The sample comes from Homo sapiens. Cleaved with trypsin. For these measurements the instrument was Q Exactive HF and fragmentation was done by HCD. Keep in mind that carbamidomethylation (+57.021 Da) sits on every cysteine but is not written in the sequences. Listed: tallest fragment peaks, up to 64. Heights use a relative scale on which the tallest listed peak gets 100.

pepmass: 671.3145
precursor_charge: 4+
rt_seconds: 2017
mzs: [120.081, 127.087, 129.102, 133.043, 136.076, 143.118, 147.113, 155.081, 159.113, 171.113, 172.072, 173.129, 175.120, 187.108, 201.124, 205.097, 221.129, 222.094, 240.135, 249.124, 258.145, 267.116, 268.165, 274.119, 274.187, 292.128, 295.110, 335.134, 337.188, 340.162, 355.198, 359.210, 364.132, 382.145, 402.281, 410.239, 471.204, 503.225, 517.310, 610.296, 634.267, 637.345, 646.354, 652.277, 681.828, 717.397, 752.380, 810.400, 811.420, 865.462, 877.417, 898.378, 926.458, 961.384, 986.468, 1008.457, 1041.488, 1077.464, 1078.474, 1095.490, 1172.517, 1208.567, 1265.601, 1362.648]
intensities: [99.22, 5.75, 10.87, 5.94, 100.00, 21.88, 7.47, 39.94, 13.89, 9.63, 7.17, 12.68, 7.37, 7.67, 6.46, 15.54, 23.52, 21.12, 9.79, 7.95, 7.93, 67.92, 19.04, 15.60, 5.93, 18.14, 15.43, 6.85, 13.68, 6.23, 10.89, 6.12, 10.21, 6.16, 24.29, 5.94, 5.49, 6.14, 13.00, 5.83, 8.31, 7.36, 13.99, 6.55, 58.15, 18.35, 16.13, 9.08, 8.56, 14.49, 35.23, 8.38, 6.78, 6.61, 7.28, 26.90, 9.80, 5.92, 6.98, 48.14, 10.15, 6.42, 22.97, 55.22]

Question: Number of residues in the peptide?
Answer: 24 residues long.

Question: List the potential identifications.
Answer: MYSVNGYTFGSLPGLSMCAEDRVK
Chance of being right: 0.99
Could also be: none close

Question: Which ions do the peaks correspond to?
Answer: 136.076 is immonium Y, 120.081 is immonium F, 267.116 is a2, 681.828 is y12++, 1362.648 is y12, 1095.490 is y9, 155.081 is internal-PG, 877.417 is y7, 1008.457 is y8, 402.281 is y3, 221.129 is internal-TF-CO, 1265.601 is y11, 143.118 is internal-GL-CO, 268.165 is internal-LPG, 717.397 is y6, 292.128 is internal-FGS, 274.119 is internal-FGS-H2O, 205.097 is internal-FG, 295.110 is b2, 646.354 is y5, 159.113 is internal-SV-CO, 517.310 is y4, 173.129 is internal-SL-CO, 355.198 is internal-GSLP, 129.102 is y1-H2O, 364.132 is b3-H2O, 240.135 is internal-GSL-H2O, 171.113 is internal-GL, 810.400 is y15++, 898.378 is b8-H2O, 634.267 is b6-H2O, 249.124 is internal-TF, 258.145 is internal-GSL, 187.108 is internal-SV, 147.113 is y1, 172.072 is internal-NG, 1078.474 is y9-NH3, 335.134 is internal-NGY, 652.277 is b6, 201.124 is internal-SL, 1208.567 is y10, 382.145 is b3, 133.043 is immonium C(cam), 127.087 is internal-PG-CO

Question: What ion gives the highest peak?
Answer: Peak m/z 136.076 -> immonium Y: the immonium ion of tyrosine.

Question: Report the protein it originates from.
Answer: Ceruloplasmin (CP, P00450), residues 259 to 282.

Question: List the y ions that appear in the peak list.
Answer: y1, y3, y4, y5, y6, y7, y8, y9, y10, y11, y12 and y15.

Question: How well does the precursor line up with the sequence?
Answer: Error 0.0 ppm vs. calculated m/z 671.3145.